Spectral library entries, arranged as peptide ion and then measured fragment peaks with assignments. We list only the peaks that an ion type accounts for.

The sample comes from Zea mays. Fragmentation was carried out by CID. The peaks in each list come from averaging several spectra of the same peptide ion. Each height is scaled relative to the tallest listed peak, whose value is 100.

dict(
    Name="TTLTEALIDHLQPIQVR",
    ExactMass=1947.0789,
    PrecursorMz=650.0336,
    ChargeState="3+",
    ions={816.946: (100, "y14++"), 873.486: (70, "y15++"), 612.373: (56, "y5"), 766.422: (53, "y13++"), 701.902: (42, "y12++"), 740.430: (39, "y6"), 853.514: (23, "y7"), 666.383: (22, "y11++"), 1105.599: (19, "y9"), 609.841: (19, "y10++"), 298.170: (18, "b3-H2O"), 757.416: (14, "y13-H2O++"), 990.569: (13, "y8"), 495.789: (12, "y8++"), 553.299: (11, "y9++"), 924.516: (10, "y16++ isotope"), 644.021: (10, "precursor-H2O+++"), 864.483: (9, "y15-H2O++"), 924.009: (8, "y16++")}
)
Posterior probability: 0.99